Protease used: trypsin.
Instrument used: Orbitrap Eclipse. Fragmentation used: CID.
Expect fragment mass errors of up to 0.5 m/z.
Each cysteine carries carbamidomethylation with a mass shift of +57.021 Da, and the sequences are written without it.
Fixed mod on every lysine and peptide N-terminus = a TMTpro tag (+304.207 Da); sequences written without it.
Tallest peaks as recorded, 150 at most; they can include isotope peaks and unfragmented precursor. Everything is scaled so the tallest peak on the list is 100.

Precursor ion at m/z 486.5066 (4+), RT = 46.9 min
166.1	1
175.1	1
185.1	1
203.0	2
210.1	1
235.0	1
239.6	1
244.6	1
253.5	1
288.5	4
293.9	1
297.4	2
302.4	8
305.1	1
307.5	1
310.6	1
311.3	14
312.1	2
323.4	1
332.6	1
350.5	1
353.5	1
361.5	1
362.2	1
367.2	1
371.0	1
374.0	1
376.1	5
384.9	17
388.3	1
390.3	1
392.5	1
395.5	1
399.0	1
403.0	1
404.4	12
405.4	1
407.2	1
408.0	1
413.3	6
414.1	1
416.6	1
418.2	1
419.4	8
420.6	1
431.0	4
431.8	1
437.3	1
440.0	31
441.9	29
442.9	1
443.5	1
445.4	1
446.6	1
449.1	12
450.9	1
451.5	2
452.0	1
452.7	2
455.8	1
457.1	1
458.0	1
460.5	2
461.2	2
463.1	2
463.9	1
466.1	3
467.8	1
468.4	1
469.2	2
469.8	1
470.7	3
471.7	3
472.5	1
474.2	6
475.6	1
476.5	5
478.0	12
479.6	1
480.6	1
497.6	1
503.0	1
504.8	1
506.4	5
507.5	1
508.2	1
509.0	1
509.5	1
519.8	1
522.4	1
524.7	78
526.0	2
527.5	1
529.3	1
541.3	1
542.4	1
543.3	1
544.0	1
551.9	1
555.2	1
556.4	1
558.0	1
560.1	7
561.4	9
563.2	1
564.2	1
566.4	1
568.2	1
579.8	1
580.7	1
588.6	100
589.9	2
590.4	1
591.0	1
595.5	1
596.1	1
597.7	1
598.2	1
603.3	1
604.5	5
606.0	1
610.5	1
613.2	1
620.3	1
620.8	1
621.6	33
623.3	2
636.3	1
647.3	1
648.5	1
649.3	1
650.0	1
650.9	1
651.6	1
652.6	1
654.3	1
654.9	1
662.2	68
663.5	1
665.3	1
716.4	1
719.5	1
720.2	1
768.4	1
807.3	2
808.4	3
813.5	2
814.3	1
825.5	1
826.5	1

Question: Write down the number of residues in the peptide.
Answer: 15 residues long.

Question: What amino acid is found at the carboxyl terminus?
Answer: R, that is, arginine.

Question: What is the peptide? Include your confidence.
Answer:
1. NSDFGAPHPQVQSVR (confidence 98%)

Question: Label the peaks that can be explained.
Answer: b3²⁺ at 311.3 | b4²⁺ at 384.9 | b1 at 419.4 | y12³⁺ at 441.9 | b6²⁺ at 449.1 | b2 at 506.4 | b2 isotope at 507.5 | y9²⁺ at 524.7 | y10²⁺ at 560.1 | y5 or y11²⁺ at 588.6 | b3-NH3 at 604.5 | b3 at 621.6 | y12²⁺ at 662.2 | y7 at 813.5 | y7 isotope at 814.3

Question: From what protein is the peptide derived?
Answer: Beta-crystallin B2 (Crybb2, P62696), residues 174 to 188.

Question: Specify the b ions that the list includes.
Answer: b1, b2, b3, b4 and b6.